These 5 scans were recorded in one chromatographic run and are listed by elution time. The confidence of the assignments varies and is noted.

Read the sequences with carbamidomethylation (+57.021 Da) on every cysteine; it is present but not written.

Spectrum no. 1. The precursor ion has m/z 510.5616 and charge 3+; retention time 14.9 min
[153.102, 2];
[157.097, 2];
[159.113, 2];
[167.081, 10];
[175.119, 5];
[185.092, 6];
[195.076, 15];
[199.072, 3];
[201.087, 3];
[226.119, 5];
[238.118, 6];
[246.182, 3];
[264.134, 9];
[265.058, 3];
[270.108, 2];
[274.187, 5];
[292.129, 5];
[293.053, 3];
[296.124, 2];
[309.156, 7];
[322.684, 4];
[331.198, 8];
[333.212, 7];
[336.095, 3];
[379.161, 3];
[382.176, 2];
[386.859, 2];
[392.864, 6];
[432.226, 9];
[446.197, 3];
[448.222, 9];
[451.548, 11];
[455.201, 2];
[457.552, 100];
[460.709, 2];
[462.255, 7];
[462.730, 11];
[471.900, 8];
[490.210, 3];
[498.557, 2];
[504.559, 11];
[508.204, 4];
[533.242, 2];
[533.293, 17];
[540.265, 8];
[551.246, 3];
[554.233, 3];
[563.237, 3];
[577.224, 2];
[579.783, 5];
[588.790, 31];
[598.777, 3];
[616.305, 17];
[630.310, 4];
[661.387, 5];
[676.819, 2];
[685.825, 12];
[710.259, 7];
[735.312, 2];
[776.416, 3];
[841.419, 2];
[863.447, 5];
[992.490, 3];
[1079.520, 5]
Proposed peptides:
* ATT(ph)PSESDKAESVK: probable, 95%
PTMs: phosphorylation on T3
Precursor error: -1.8 ppm
Neutral mass: 1528.663 Da
Peak assignments: {"y_2": 246.182, "y_3": 333.212, "y_4": 462.255, "y_5": 533.293, "y_6": 661.387, "y_6^2": 331.198, "y_7": 776.416, "y_8": 863.447, "y_8^2": 432.226, "y_9": 992.490, "y_10": 1079.520, "y_10^2": 540.265, "y_11^2": 588.790, "y_11^3": 392.864, "y_6-NH3^2": 322.684, "y_11-H2O^2": 579.783, "y_12-H3PO4^2": 630.310, "b_3-H2O": 336.095, "p-H2O^3": 504.559}

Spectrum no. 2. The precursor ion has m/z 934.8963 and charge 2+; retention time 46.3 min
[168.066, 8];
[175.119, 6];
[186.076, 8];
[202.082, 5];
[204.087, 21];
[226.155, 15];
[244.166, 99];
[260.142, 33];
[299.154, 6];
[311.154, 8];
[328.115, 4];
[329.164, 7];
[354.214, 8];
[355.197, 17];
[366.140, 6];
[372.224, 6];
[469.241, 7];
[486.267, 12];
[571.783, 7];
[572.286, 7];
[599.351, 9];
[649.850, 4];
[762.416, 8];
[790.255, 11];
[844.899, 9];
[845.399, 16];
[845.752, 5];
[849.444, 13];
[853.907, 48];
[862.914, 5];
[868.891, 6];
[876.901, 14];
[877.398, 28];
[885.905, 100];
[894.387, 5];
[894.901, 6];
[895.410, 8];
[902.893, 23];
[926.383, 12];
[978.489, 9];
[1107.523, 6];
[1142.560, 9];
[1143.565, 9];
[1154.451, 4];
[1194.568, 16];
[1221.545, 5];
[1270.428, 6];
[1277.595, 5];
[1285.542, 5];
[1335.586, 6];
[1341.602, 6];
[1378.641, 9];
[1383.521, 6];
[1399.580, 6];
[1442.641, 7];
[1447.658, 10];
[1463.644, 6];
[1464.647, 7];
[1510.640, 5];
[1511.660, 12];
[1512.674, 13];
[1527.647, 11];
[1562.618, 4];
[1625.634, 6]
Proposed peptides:
* KMS(ph)TM(ox)SEESYLNQPK: probable, 95%
PTMs: phosphorylation on S3 and oxidation on M5
Precursor error: +2.5 ppm
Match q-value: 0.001
Neutral mass: 1867.778 Da
Peak assignments: {"y_2": 244.166, "y_3": 372.224, "y_4": 486.267, "y_5": 599.351, "y_6": 762.416, "y_7": 849.444, "y_8": 978.489, "y_9": 1107.523, "y_10": 1194.568, "y_11": 1341.602, "y_12": 1442.641, "b_2": 260.142, "b_10": 1270.428, "b_11": 1383.521, "b_13": 1625.634, "y_2-H2O": 226.155, "y_3-H2O": 354.214, "y_3-NH3": 355.197, "y_4-NH3": 469.241, "y_11-CH4SO": 1277.595, "y_12-CH4SO": 1378.641, "y_13-H3PO4": 1511.660, "b_3-H3PO4": 329.164, "b_11-H3PO4": 1285.542, "b_12-H3PO4": 1399.580, "b_13-H3PO4": 1527.647, "p-H3PO4^2": 885.905, "p-CH4SO^2": 902.893, "p-NH3^2": 926.383, "y_13-H3PO4 13C": 1512.674}

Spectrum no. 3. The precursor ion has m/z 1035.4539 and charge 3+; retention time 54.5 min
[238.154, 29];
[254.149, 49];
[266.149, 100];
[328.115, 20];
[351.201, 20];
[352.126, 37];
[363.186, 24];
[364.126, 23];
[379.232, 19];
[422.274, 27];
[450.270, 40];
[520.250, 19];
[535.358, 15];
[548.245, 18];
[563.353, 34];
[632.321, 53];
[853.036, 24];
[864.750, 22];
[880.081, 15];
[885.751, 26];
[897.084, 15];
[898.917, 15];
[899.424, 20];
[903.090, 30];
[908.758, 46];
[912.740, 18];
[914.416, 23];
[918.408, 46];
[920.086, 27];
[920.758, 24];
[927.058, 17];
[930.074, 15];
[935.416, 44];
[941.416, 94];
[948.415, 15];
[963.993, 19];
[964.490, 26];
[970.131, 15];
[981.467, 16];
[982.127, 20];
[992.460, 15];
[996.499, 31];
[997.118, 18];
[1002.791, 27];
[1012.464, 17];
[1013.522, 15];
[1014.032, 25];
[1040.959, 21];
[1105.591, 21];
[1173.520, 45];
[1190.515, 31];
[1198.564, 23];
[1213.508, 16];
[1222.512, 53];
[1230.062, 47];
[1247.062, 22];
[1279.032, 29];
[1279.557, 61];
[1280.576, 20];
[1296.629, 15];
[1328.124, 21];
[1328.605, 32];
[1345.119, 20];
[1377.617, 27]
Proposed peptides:
* ALS(ph)PVLSEM(ox)SVHSTAMSHTSRS(ph)PTASEK: possible, 40%
* ALS(ph)PVLSEM(ox)SVHSTAMS(ph)HTSRSPTASEK: unlikely, 20%
* ALS(ph)PVLSEM(ox)SVHS(ph)TAMSHTSRSPTASEK: unlikely, 10%
* ALS(ph)PVLSEM(ox)SVHSTAMSHTS(ph)RSPTASEK: unlikely, 10%
The site of the modification is ambiguous.
Neutral mass: 3103.340 Da
Peak assignments (top candidate): {"y_3": 363.186, "y_6": 632.321, "y_11": 1280.576, "y_19^2": 1040.959, "y_22^2": 1222.512, "y_24^2": 1328.605, "y_25^3": 918.408, "b_3": 352.126, "b_5": 548.245, "y_17-H3PO4^2": 898.917, "y_22-H3PO4^2": 1173.520, "y_22-CH4SO^2": 1190.515, "y_22-H2O^2": 1213.508, "y_23-H3PO4^2": 1230.062, "y_25-H3PO4^2": 1328.124, "b_3-H3PO4": 254.149, "b_4-H3PO4": 351.201, "b_5-H3PO4": 450.270, "b_6-H3PO4": 563.353, "a_5": 520.250, "p-H3PO4^3": 1002.791, "internal-S(ph)PV": 364.126, "y_17-H3PO4^2 13C": 899.424}

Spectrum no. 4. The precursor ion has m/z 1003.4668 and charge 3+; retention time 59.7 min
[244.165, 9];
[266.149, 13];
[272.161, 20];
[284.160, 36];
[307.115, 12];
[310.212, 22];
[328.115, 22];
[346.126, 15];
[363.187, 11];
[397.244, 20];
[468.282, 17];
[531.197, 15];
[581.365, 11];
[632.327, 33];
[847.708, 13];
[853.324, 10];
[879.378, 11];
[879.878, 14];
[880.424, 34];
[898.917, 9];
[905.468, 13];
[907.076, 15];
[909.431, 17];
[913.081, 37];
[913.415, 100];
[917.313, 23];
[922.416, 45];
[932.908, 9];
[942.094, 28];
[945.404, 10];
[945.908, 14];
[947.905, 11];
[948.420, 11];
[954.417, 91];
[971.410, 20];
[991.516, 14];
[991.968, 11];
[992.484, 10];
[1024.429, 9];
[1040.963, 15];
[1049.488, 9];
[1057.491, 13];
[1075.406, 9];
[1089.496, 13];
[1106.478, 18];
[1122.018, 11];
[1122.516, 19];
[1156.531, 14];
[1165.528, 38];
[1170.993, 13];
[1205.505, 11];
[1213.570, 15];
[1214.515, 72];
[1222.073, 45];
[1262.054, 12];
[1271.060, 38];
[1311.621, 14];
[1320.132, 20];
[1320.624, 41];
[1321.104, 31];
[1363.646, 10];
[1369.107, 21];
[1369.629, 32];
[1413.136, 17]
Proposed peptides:
* ALSPVLSEMSVHSTAMSHTSRS(ph)PTASEK: possible, 45%
* ALSPVLSEMSVHSTAMS(ph)HTSRSPTASEK: unlikely, 15%
* ALSPVLSEMSVHSTAMSHTS(ph)RSPTASEK: unlikely, 15%
* ALSPVLSEMSVHS(ph)TAMSHTSRSPTASEK: unlikely, 5%
The site of the modification is ambiguous.
Neutral mass: 3007.379 Da
Peak assignments (top candidate): {"y_3": 363.187, "y_6": 632.327, "y_16^2": 879.378, "y_17^2": 947.905, "y_19^2": 1040.963, "y_20^2": 1106.478, "y_21^2": 1170.993, "y_22^2": 1214.515, "y_23^2": 1271.060, "y_25^2": 1369.107, "y_25^3": 913.081, "y_26^3": 942.094, "b_3": 272.161, "b_5": 468.282, "b_6": 581.365, "y_17-H3PO4^2": 898.917, "y_19-H3PO4^2": 991.968, "y_20-H3PO4^2": 1057.491, "y_21-H3PO4^2": 1122.018, "y_22-H3PO4^2": 1165.528, "y_22-H2O^2": 1205.505, "y_23-H3PO4^2": 1222.073, "y_23-H2O^2": 1262.054, "y_25-H3PO4^2": 1320.132, "y_26-H3PO4^2": 1363.646, "a_3": 244.165, "internal-SPV-H2O": 266.149, "internal-SPV": 284.160, "internal-PVL": 310.212, "internal-LSPV": 397.244, "y_16^2 13C": 879.878, "y_25^3 13C": 913.415, "y_21-H3PO4^2 13C": 1122.516, "y_25-H3PO4^2 13C": 1320.624}

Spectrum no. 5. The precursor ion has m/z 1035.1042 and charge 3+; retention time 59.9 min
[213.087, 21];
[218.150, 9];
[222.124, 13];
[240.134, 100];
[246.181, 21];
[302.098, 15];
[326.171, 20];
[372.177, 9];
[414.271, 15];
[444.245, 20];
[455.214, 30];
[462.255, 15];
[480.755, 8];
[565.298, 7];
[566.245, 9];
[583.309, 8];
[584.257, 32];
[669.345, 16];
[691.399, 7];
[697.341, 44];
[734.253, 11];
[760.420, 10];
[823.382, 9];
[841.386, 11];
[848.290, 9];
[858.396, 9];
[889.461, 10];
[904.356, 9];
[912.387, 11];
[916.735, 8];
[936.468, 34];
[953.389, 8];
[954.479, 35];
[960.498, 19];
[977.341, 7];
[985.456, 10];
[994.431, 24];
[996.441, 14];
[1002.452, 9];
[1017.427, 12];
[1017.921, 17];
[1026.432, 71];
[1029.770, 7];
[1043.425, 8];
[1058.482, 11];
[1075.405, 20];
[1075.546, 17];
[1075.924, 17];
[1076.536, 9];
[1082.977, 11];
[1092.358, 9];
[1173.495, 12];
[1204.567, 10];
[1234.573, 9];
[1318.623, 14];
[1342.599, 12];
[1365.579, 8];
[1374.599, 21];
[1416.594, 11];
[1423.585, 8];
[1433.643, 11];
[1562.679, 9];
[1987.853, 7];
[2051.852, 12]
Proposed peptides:
* EKPDLEELPMNM(ox)EDNEDAES(ph)TKSEVK: probable, 90%
* EKPDLEELPM(ox)NMEDNEDAES(ph)TKSEVK: unlikely, 5%
The site of the modification is ambiguous.
PTMs: oxidation on M12 and phosphorylation on S20
Precursor error: -0.9 ppm
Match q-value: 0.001
Neutral mass: 3102.291 Da
Peak assignments (top candidate): {"y_2": 246.181, "y_4": 462.255, "y_6": 691.399, "y_7": 858.396, "y_9": 1058.482, "y_10": 1173.495, "y_12": 1416.594, "y_15^2": 904.356, "y_24^2": 1423.585, "b_5": 583.309, "b_7": 841.386, "b_8": 954.479, "y_4-H2O": 444.245, "y_7-H3PO4": 760.420, "y_8-H3PO4": 889.461, "y_9-H3PO4": 960.498, "y_9-H3PO4^2": 480.755, "y_11-H3PO4": 1204.567, "y_12-H3PO4": 1318.623, "y_13-H3PO4": 1433.643, "y_14-H3PO4": 1562.679, "y_16-H3PO4^2": 912.387, "y_18-H3PO4": 2051.852, "y_18-H3PO4^2": 1026.432, "y_19-H3PO4^2": 1082.977, "y_24-H3PO4^2": 1374.599, "b_2-H2O": 240.134, "b_5-H2O": 565.298, "b_7-H2O": 823.382, "b_8-H2O": 936.468, "p-H3PO4^3": 1002.452, "internal-PD": 213.087, "internal-PDL": 326.171, "internal-LEE": 372.177, "internal-PDLE": 455.214, "internal-PDLEE": 584.257, "internal-PDLEEL": 697.341, "internal-PMNM(ox)ED": 734.253}

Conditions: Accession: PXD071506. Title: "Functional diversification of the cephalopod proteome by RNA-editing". The study covers Homo sapiens and Doryteuthis pealeii. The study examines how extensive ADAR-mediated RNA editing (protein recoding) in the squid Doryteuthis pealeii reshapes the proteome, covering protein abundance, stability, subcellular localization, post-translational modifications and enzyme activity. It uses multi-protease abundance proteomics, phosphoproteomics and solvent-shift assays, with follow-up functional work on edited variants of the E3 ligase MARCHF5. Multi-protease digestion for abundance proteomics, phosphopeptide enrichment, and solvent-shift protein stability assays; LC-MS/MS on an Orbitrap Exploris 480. Peptides were produced with trypsin as the protease. MS instrument: Orbitrap Exploris 480 | fragmentation: HCD.